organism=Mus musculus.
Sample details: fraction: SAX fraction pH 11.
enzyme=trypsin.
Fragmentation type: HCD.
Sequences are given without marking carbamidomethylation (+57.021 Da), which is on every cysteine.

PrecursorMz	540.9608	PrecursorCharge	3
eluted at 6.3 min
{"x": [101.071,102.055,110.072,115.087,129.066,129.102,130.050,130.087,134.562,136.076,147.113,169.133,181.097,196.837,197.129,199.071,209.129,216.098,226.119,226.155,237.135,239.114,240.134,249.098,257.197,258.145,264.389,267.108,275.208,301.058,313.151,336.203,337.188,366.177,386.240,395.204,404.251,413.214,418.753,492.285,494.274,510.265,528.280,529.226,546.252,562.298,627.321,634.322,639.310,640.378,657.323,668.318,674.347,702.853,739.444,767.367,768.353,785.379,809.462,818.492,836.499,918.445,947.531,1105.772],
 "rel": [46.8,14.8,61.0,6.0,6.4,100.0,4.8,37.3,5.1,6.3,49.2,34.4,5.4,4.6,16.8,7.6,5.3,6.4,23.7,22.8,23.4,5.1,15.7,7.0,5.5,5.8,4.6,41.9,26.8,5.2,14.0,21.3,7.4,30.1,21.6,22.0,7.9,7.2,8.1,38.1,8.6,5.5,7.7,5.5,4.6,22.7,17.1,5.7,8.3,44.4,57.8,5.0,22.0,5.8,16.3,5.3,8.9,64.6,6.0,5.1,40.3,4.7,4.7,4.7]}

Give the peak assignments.
147.11 = y1 +K, 275.21 = y2 +K, 404.25 = y3 +E, 640.38 = y5 +VH, 739.44 = y6 +V, 836.50 = y7 +P, 418.75 = y7^2+, 226.16 = b2 +KP, 528.28 = b5 +QSS, 657.32 = b6 +E, 785.38 = b7 +Q, 129.10 = y1-18, 130.09 = y1-17, 257.20 = y2-18, 386.24 = y3-18, 818.49 = y7-18, 947.53 = y8-17, 209.13 = b2-17, 336.20 = b3-18, 337.19 = b3-17, 510.27 = b5-18, 639.31 = b6-18, 767.37 = b7-18, 768.35 = b7-17, 169.13 = internal-PV-28, 197.13 = internal-PV, 216.10 = internal-QS, 226.12 = internal-PQ, 237.14 = internal-VH, 239.11 = internal-HE-28, 240.13 = internal-EK-18, 249.10 = internal-HE-18, 258.15 = internal-EK, 267.11 = internal-HE, 313.15 = internal-PQS, 366.18 = internal-VHE, 395.20 = internal-HEK, 494.27 = internal-VHEK, 529.23 = internal-PQSSE, 562.30 = internal-PVVHE, 101.07 = immonium Q, 102.06 = immonium E, 110.07 = immonium H

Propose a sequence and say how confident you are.
  KPQSSEQPVVHEKK 0.99